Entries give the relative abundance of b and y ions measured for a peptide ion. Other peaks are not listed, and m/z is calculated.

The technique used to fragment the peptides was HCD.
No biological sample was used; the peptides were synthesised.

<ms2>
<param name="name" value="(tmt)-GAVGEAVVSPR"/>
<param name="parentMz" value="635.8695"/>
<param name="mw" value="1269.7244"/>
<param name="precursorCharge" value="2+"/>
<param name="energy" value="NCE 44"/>
<MZ>175.119 272.172 287.192 358.229 359.204 457.297 458.272 514.319 628.378 643.361 714.398 757.420 813.467 814.442 912.535 913.510 984.547 999.567</MZ>
<int>39 54 40 59 19 32 9 19 27 69 100 3 49 28 11 12 5 4</int>
<label>"y1" "y2" "b1" "b2" "y3" "b3" "y4" "b4" "y6" "b5" "b6" "y7" "b7" "y8" "b8" "y9" "y10" "b9"</label>
</ms2>

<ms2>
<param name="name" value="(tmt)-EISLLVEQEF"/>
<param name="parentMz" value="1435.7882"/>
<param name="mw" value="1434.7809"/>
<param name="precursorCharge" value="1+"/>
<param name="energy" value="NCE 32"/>
<MZ>359.213 472.297 559.329 672.413 785.497 884.565 1013.608 1141.667 1270.709</MZ>
<int>20 20 38 68 100 53 38 18 13</int>
<label>"b1" "b2" "b3" "b4" "b5" "b6" "b7" "b8" "b9"</label>
</ms2>

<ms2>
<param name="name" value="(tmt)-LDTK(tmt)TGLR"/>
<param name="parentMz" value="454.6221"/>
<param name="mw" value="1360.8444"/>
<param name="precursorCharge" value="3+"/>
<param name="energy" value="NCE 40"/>
<MZ>175.119 288.203 343.254 345.224 402.269 446.272 452.793 458.281 458.797 509.321 510.306 537.832 559.329 904.578 1019.605</MZ>
<int>100 4 15 8 3 11 40 51 24 12 14 44 8 2 4</int>
<label>"y1" "y2" "b1" "y3" "y5^2" "y4" "y6^2" "b2" "b4^2" "b5^2" "y7^2" "b6^2" "b3" "y6" "y7"</label>
</ms2>

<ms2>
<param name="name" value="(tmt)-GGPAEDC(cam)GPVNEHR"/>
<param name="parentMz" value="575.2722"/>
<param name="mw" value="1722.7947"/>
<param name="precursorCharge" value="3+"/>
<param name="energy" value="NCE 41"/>
<MZ>175.119 287.192 312.178 344.213 376.196 404.707 441.220 441.266 512.303 555.263 641.346 654.332 751.385 756.373 808.406 916.403 968.437 973.425 1083.464</MZ>
<int>36 9 41 83 8 3 8 6 100 44 42 24 38 49 37 7 11 13 4</int>
<label>"y1" "b1" "y2" "b2" "y6^2" "y7^2" "y3" "b3" "b4" "y4" "b5" "y5" "y6" "b6" "y7" "b7" "y8" "b8" "y9"</label>
</ms2>

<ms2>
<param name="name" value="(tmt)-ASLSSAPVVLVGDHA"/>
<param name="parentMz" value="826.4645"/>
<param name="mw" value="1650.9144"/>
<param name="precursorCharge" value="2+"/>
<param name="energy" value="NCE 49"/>
<MZ>227.114 301.207 342.141 388.239 399.162 498.231 501.323 588.355 611.315 675.387 746.425 843.477 942.546 1041.614</MZ>
<int>85 52 10 80 14 6 48 58 1 80 100 10 17 3</int>
<label>"y2" "b1" "y3" "b2" "y4" "y5" "b3" "b4" "y6" "b5" "b6" "b7" "b8" "b9"</label>
</ms2>

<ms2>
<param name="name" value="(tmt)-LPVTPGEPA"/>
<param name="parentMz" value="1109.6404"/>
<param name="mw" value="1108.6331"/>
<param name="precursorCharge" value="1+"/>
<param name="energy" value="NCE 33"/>
<MZ>187.108 316.150 343.254 440.307 470.225 539.375 571.272 640.423 767.393 794.497 923.540</MZ>
<int>20 2 100 13 45 50 15 97 18 6 41</int>
<label>"y2" "y3" "b1" "b2" "y5" "b3" "y6" "b4" "y8" "b6" "b7"</label>
</ms2>